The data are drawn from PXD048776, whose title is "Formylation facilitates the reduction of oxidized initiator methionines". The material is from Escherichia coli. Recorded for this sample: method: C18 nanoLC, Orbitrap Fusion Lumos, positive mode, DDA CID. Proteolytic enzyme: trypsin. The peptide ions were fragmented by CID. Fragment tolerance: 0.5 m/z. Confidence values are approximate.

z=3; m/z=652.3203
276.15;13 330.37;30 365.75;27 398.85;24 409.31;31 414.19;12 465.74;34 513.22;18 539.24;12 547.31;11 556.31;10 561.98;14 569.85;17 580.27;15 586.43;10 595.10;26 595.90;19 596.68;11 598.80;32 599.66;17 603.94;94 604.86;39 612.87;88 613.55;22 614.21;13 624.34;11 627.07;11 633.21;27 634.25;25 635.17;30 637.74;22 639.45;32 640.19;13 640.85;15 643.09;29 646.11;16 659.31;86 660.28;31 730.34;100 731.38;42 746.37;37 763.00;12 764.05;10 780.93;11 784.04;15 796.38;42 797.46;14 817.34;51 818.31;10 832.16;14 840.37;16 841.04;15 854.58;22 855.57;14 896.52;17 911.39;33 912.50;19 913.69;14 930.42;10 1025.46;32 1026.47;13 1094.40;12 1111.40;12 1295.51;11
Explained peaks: 276.15 y2+ +EK; 796.38 y6+; 398.85 y6++; 911.39 y7+ +D; 1025.46 y8+ +N; 513.22 y8++; 569.85 y9++ +L; 633.21 b5+; 746.37 b6+ +I; 817.34 b7+ +A; 409.31 b7++; 930.42 b8+ +L; 465.74 b8++; 580.27 b10++ +ND; 784.04 b13++ +PYF; 840.37 b14++ or y14++; 797.46 y6+ isotope; 818.31 b7+ isotope; 912.50 y7+ isotope
Possible identities:
  M(ox)ELENIALNDPYFIEK (99%)
Elemental formula: C88H135N19O29S | Calculated monoisotopic mass: 1953.9394 Da | Matched intensity: 29% | Cleavages seen: 8 of 15 | From protein: Citrate synthase (gltA, P0ABH7) | Taxon: Escherichia coli